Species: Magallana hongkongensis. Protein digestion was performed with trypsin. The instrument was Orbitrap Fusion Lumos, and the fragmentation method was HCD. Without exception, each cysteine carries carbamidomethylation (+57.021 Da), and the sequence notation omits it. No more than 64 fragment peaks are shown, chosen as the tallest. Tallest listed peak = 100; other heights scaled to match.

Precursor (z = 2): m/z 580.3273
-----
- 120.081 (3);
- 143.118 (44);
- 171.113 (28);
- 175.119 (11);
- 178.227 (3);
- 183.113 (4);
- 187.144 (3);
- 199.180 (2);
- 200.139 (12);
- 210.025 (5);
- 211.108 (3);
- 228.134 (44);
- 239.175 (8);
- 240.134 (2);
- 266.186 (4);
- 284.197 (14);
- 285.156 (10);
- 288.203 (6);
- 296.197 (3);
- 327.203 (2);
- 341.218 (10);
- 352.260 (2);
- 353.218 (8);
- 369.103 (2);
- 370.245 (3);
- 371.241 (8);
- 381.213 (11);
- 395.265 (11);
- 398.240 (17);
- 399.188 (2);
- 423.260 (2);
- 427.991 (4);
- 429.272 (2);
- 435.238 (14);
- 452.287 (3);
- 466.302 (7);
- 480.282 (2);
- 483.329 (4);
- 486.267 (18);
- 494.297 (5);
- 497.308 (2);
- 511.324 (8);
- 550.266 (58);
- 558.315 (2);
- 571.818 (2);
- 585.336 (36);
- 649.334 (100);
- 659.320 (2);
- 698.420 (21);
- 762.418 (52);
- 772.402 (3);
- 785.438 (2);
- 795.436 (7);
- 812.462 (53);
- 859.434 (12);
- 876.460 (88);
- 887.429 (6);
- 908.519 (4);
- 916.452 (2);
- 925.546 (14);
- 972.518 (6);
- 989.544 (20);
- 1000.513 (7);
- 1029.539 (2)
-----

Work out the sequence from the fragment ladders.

Since the precursor at m/z 580.3273 has charge 2+, its neutral mass is 1158.640 Da.

y-ion ladder, read starting at the C-terminus, from H2O plus a proton (19.018):
y1 175.119: +156.101 = R
y2 288.203: +113.084 = L/I
y3 435.238: +147.035 = M(+15.99)
y4 550.266: +115.028 = D
y5 649.334: +99.068 = V
y6 762.418: +113.084 = L/I
y7 876.460: +114.042 = N
y8 989.544: +113.084 = L/I
Final y -> MH+: 170.10 = a gap consistent with A + V, or G + L/I

From the N-terminus, the b series, with one proton (1.007) as its origin:
b2 171.113: +170.106 = a gap consistent with A + V, or G + L/I
b3 284.197: +113.084 = L/I
b4 398.240: +114.043 = N
b5 511.324: +113.084 = L/I

These singly charged ions give only part of the sequence: [gap 170.106]LNLVDM(+15.99)LR. L is written for L/I.

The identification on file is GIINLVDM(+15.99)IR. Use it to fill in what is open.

170.106 = GI (calculated 170.106)
The whole peptide comes to 1158.643 Da, against 1158.640 measured.

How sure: 99%
Interpreted peaks: 143.118 (a2), 171.113 (b2), 175.119 (y1), 200.139 (internal-IN-CO), 228.134 (internal-IN), 266.186 (b3-H2O), 284.197 (b3), 288.203 (y2), 327.203 (internal-NLV), 341.218 (internal-IIN), 370.245 (a4), 371.241 (y3-CH4SO), 381.213 (b4-NH3), 398.240 (b4), 435.238 (y3), 483.329 (a5), 486.267 (y8-H2O 2+), 494.297 (b5-NH3), 511.324 (b5), 550.266 (y4), 571.818 (precursor-NH3 2+), 585.336 (y5-CH4SO), 649.334 (y5), 698.420 (y6-CH4SO), 762.418 (y6), 812.462 (y7-CH4SO), 859.434 (y7-NH3), 876.460 (y7), 925.546 (y8-CH4SO), 972.518 (y8-NH3), 989.544 (y8)